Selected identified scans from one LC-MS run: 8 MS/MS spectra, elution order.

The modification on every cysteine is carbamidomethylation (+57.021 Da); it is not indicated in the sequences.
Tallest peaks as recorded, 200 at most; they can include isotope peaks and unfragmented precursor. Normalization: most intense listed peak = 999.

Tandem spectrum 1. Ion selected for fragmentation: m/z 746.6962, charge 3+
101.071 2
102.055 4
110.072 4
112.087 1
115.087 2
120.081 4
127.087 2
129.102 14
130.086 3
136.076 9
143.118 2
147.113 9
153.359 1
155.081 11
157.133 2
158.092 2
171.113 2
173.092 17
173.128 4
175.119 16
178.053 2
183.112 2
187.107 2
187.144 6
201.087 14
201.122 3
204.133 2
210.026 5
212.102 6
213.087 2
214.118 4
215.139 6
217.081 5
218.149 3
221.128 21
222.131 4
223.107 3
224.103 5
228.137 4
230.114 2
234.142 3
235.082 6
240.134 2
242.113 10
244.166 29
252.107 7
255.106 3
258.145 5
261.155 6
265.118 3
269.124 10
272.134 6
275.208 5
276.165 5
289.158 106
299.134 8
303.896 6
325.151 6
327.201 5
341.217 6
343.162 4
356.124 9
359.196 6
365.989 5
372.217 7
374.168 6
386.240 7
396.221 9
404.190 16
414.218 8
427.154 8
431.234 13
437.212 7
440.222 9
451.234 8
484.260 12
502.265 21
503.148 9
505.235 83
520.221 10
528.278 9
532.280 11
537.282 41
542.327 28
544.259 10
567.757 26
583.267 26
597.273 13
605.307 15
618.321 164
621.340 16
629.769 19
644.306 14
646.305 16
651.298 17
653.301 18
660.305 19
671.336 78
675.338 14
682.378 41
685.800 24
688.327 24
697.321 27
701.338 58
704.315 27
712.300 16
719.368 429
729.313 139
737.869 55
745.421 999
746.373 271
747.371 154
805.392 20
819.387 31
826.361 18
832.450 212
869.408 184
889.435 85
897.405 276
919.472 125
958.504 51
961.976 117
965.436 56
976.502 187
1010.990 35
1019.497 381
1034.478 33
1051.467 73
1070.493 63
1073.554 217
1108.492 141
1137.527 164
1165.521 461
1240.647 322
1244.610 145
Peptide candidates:
1. AEDEQRPAPGGGPGSLTLTDNR (almost certain, 99%)
Error: -0.2 ppm
Cleavages seen: 18 of 21
Peak annotations: 101.07 immonium Q; 102.06 immonium E; 112.09 immonium R-17; 127.09 int PG-28; 155.08 int PG; 158.09 y1-17; 173.09 a2; 173.13 int SL-28; 175.12 y1; 183.11 int SL-18; 187.14 int LT-28; 201.09 b2; 201.12 int SL; 212.10 int PGG; 215.14 int LT; 217.08 int TD; 224.10 int PGS-18; 240.13 int GSL-18; 242.11 int PGS; 258.15 int GSL; 269.12 int PGGG; 272.13 y2-17; 289.16 y2; 299.13 int GPGS; 404.19 y3; 427.15 b4-18; 437.21 int PAPGGG; 451.23 y8-18(2+); 505.24 y4; 528.28 y10-18(2+); 537.28 y10(2+); 583.27 b12(2+); 618.32 y5; 651.30 b14-18(2+); 660.31 b14(2+); 671.34 y14(2+); 712.30 b6-17; 719.37 y6; 729.31 b6; 826.36 b7; 832.45 y7; 869.41 a8; 897.41 b8; 919.47 y8; 958.50 y9-18; 961.98 y19(2+); 976.50 y9; 1010.99 y20-17(2+); 1019.50 y20(2+); 1051.47 b10; 1073.55 y10; 1108.49 b11; 1137.53 a12; 1165.52 b12; 1244.61 y13

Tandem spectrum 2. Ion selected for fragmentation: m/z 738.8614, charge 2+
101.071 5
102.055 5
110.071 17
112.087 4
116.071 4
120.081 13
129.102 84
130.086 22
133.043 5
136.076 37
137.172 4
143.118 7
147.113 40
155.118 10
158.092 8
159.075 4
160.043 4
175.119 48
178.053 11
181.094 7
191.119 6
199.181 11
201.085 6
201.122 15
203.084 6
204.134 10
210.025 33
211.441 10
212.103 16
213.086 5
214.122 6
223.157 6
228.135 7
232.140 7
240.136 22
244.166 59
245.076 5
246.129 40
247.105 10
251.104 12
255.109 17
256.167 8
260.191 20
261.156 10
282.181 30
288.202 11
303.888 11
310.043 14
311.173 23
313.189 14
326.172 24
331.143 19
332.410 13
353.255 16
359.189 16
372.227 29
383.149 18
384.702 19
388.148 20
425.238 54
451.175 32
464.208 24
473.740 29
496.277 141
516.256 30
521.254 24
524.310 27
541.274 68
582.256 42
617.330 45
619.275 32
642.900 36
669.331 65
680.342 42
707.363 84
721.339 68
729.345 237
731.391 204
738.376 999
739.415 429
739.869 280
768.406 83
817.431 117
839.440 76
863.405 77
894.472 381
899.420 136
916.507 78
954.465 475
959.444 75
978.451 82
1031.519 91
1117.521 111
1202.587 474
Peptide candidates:
1. CLGNHYNSELLR with an M+1 precursor (almost certain, 99%)
Cleavages seen: 7 of 11
Peak annotations: 102.06 immonium E; 110.07 immonium H; 112.09 immonium R-17; 133.04 a1; 136.08 immonium Y; 158.09 y1-17; 175.12 y1; 246.13 a2; 288.20 y2; 331.14 b3; 582.26 b5; 729.35 precursor-18(2+); 731.39 y6; 894.47 y7; 1031.52 y8; 1202.59 y10

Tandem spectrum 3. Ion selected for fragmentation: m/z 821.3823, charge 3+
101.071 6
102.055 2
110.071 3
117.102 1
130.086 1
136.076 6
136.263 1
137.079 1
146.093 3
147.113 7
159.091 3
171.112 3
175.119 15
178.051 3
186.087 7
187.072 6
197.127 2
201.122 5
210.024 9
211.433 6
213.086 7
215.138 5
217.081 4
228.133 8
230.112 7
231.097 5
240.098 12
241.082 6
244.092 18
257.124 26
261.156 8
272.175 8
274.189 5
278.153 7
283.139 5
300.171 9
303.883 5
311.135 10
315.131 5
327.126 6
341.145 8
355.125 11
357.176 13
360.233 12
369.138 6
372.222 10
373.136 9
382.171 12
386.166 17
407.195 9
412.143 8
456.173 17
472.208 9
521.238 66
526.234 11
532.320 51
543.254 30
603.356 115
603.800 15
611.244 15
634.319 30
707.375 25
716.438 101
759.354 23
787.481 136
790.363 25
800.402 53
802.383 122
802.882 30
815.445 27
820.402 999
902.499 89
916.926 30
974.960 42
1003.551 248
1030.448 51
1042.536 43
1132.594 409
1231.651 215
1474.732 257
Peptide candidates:
1. AGQEQDGATEGGEVETDALATAGKR with an M+1 precursor (almost certain, 98%)
Cleavages seen: 13 of 24
Peak annotations: 101.07 a2; 102.06 immonium E; 175.12 y1; 186.09 int GQ; 187.07 int EG; 213.09 int TE-18; 217.08 int TD; 230.11 int GAT; 231.10 int TE; 240.10 b3-17; 244.09 int QD; 257.12 b3; 315.13 int GQE; 355.13 int EQD-18; 360.23 y3; 369.14 b4-17; 373.14 int EQD; 386.17 b4; 532.32 y5; 603.36 y6; 611.24 b6-18; 716.44 y7; 787.48 y8; 902.50 y9; 1003.55 y10; 1132.59 y11; 1231.65 y12; 1474.73 y15

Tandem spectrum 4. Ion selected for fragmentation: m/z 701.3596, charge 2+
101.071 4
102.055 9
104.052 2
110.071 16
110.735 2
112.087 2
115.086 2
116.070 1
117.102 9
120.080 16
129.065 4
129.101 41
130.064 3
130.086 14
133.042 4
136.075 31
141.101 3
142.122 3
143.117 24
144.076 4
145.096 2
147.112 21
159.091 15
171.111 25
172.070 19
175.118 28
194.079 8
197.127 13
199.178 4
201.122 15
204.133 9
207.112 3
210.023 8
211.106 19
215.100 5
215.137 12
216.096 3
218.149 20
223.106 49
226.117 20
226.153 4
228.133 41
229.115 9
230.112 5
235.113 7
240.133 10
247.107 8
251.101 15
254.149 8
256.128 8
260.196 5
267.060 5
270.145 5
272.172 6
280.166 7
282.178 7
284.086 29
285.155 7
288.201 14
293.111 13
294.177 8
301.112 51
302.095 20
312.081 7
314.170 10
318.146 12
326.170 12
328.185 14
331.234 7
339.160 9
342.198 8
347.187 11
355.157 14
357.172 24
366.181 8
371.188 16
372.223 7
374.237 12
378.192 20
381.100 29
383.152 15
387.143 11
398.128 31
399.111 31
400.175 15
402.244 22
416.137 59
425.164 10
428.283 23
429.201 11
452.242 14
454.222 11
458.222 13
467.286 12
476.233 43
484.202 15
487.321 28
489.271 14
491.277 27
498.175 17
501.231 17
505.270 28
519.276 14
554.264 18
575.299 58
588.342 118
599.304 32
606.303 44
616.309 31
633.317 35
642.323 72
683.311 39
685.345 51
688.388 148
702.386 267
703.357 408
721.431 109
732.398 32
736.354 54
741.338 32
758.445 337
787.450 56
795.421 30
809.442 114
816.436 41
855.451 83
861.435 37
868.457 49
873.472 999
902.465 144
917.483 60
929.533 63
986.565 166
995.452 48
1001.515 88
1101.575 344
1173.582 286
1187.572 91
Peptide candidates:
1. VQGDVDVLVEEAK with an M+1 precursor (almost certain, 99%)
Cleavages seen: 11 of 12
Peak annotations: 101.07 immonium Q; 102.06 immonium E; 129.10 y1-18; 130.09 y1-17; 147.11 y1; 201.12 y2-17; 211.11 b2-17; 218.15 y2; 228.13 b2; 285.16 b3; 347.19 y3; 383.15 b4-17; 400.18 b4; 458.22 y4-18; 476.23 y4; 575.30 y5; 642.32 y12-18(2+); 688.39 y6; 787.45 y7; 902.47 y8; 1173.58 y11

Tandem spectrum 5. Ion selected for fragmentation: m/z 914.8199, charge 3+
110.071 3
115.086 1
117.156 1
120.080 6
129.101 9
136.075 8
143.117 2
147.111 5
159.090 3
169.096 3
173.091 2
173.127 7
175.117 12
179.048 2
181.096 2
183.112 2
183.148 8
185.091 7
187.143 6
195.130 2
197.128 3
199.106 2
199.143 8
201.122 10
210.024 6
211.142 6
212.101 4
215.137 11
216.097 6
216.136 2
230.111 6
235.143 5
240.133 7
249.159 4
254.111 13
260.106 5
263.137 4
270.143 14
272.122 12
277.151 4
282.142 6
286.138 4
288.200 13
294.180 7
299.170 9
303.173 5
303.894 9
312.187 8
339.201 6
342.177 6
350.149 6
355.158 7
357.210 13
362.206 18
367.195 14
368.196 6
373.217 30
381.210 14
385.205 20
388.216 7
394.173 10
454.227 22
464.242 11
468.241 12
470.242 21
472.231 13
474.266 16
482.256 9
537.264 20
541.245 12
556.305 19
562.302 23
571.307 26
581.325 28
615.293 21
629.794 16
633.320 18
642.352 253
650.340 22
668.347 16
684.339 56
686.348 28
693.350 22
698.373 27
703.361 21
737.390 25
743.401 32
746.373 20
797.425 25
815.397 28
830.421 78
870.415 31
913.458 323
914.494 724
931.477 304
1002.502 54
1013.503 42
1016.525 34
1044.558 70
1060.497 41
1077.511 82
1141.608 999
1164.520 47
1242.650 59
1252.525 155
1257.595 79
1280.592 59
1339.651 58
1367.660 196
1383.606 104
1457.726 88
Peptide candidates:
1. LTPSSLPTTATTLTNTPITSTPATPTR with an M+1 precursor (highly likely, 85%)
Cleavages seen: 14 of 26
Peak annotations: 169.10 int PA; 173.09 int TA; 173.13 int SL-28; 175.12 y1; 181.10 int TP-18; 183.11 int SL-18; 183.15 int LP-28; 185.09 int PS; 187.14 a2; 197.13 b2-18; 199.11 int TP; 201.12 int SL; 211.14 int LP; 215.14 b2; 216.10 int TN; 254.11 int PSS-18; 270.14 int TPA; 272.12 int PSS; 286.14 int TPS; 294.18 b3-18; 312.19 b3; 367.20 int PATP; 368.20 int PATP+i; 373.22 y3; 381.21 b4-18; 385.21 int PSSL; 468.24 b5-18; 474.27 y4; 482.26 int PSSLP; 562.30 y11-18(2+); 571.31 y11(2+); 581.33 b6-18; 642.35 y6; 743.40 y7; 797.43 b8; 830.42 y8; 931.48 y9; 1044.56 y10; 1141.61 y11; 1242.65 y12; 1339.65 y13-17; 1457.73 y14

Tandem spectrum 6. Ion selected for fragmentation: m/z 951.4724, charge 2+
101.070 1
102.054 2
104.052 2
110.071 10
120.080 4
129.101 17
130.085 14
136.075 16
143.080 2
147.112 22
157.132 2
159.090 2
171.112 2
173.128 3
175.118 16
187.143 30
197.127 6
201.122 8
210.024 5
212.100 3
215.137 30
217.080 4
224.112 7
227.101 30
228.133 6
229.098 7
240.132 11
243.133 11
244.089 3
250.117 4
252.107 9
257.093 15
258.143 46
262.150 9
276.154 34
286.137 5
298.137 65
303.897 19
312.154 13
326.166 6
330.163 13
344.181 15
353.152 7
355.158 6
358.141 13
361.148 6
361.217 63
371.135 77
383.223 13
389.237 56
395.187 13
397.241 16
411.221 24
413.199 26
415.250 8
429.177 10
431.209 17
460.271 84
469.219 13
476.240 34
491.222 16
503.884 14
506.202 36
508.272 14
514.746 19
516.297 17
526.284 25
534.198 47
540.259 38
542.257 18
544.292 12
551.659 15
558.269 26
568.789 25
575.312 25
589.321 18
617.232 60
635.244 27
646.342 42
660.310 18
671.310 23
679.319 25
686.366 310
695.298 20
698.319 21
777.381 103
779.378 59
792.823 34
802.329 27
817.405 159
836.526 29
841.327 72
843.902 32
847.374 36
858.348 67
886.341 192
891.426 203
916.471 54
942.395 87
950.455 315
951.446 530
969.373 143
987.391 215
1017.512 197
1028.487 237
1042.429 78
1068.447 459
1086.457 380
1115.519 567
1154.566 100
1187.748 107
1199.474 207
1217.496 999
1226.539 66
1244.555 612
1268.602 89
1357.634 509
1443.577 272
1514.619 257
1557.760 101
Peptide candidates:
1. TLESLLESHNMAVDVSR with an M+1 precursor (almost certain, 99%)
Cleavages seen: 15 of 16
Peak annotations: 102.05 immonium E; 104.05 immonium M; 110.07 immonium H; 175.12 y1; 187.14 a2; 197.13 b2-18; 215.14 b2; 262.15 y2; 286.14 int AVD; 312.15 int LES-18; 326.17 b3-18; 330.16 int LES; 344.18 b3; 361.22 y3; 413.20 b4-18; 431.21 b4; 476.24 y4; 514.75 y9(2+); 516.30 a5; 526.28 b5-18; 544.29 b5; 558.27 y10(2+); 575.31 y5; 646.34 y6; 679.32 y12(2+); 777.38 y7; 779.38 y14(2+); 843.90 y15(2+); 891.43 y8; 1028.49 y9; 1115.52 y10; 1226.54 y11-18; 1244.56 y11; 1357.63 y12; 1557.76 y14

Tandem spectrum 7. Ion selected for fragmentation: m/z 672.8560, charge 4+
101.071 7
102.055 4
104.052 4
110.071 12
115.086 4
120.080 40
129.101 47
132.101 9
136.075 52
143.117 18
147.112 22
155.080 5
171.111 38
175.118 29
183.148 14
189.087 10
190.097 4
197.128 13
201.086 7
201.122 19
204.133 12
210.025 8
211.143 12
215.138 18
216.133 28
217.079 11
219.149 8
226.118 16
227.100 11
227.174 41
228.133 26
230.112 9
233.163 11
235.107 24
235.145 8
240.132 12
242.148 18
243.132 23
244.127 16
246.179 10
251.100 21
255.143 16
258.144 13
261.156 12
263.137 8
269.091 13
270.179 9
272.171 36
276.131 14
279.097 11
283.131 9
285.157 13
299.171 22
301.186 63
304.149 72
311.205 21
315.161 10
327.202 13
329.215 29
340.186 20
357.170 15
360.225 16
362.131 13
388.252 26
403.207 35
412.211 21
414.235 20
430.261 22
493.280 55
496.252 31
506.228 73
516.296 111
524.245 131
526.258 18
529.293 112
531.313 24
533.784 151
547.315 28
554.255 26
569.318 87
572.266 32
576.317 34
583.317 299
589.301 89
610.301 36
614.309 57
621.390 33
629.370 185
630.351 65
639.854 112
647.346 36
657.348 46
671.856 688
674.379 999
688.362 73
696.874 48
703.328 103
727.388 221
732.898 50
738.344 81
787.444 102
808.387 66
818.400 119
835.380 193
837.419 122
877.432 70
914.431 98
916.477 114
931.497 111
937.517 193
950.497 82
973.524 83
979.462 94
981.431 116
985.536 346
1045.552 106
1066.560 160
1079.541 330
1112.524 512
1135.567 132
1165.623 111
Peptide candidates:
1. SKIPEHVFQVINALPTSTHPMTQL (highly likely, 90%)
Error: -5.8 ppm
Cleavages seen: 11 of 23
Peak annotations: 101.07 immonium Q; 102.06 immonium E; 104.05 immonium M; 110.07 immonium H; 120.08 immonium F; 132.10 y1; 216.13 b2; 242.15 y2-18; 243.13 y2-17; 299.17 int INA; 311.21 b3-18; 327.20 int VIN; 329.22 b3; 340.19 int IPE; 524.25 int PTSTH; 533.78 b9(2+); 572.27 y5-17; 583.32 b10(2+); 589.30 y5; 639.85 b11(2+); 688.36 b12-17(2+); 696.87 b12(2+); 914.43 y8; 931.50 b17(2+); 973.52 b18-17(2+); 1066.56 b9; 1112.52 y10; 1165.62 b10

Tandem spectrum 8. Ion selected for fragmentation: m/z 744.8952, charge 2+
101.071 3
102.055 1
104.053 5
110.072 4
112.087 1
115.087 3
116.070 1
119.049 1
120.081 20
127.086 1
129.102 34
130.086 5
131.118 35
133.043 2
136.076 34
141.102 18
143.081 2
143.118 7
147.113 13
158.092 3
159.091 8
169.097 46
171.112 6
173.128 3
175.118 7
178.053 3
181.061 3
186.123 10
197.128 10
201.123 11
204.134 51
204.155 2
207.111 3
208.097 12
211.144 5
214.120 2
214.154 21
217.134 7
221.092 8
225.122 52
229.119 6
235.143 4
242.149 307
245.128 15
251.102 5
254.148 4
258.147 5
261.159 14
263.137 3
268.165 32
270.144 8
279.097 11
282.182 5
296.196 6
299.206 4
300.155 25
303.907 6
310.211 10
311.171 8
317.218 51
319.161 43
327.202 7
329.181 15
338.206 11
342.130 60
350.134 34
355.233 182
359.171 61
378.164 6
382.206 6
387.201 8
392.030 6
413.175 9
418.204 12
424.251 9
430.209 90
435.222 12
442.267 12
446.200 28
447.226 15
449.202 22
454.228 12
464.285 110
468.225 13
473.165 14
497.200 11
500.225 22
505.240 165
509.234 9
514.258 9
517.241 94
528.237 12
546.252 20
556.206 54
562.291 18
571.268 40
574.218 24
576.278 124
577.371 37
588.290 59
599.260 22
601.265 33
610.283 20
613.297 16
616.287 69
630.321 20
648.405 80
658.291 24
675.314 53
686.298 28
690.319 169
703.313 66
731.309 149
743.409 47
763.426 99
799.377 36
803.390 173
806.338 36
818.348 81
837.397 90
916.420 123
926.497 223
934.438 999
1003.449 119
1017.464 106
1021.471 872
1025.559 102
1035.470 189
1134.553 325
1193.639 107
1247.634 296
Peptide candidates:
1. LQLLSPFNAWN(deam)GK (almost certain, 99%)
Error: -1.0 ppm
Cleavages seen: 10 of 12
Peak annotations: 101.07 immonium Q; 120.08 immonium F; 129.10 y1-18; 130.09 y1-17; 147.11 y1; 159.09 immonium W; 173.13 int LS-28; 186.12 y2-18; 201.12 int LS; 204.13 y2; 214.15 a2; 217.13 int PF-28; 225.12 b2-17; 242.15 b2; 245.13 int PF; 319.16 y3; 338.21 b3-17; 355.23 b3; 359.17 int PFN; 430.21 int PFNA; 442.27 int QLLS; 446.20 int SPFN; 505.24 y4; 576.28 y5; 616.29 int PFNAW; 690.32 y6; 731.31 int PFNAWN(deam); 934.44 y8; 1021.47 y9; 1134.55 y10; 1247.63 y11

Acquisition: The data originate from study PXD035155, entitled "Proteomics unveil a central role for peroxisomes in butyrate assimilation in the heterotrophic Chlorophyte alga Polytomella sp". organism=Polytomella sp. SAG 198.80. Sample details: strain: SAG 198.80; material: cells; medium: HAP medium with acetate (1 gC/L); time: exponential growth phase. The proteins underwent trypsin digestion. Instrument = Q Exactive HF.